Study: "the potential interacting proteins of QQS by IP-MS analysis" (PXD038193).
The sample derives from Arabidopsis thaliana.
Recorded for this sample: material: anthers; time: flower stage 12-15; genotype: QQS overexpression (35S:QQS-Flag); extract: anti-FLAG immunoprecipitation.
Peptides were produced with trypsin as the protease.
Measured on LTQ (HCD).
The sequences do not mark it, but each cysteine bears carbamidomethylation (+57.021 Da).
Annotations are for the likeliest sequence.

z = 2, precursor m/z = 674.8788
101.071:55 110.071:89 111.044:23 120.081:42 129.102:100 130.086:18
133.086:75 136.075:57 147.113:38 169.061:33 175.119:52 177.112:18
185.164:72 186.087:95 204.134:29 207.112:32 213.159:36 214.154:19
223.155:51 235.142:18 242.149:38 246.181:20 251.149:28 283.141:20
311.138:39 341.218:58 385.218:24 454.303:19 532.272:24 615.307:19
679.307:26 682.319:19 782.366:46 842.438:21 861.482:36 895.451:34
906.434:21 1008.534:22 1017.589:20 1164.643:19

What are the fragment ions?
147.113 y1, 246.181 y2, 782.366 y7, 895.451 y8, 1008.534 y9, 213.159 b2, 341.218 b3, 454.303 b4, 129.102 y1-H2O, 130.086 y1-NH3, 185.164 a2, 101.071 immonium Q, 136.075 immonium Y

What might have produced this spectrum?
VIQLIYNSGDVK (near certain, 99%)

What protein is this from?
Nudix hydrolase 3 (NUDT3, Q8L831), residues 516 to 527 (not unique: other genes encoding it, 2).

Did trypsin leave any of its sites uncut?
There are none.

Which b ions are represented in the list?
b2, b3 and b4.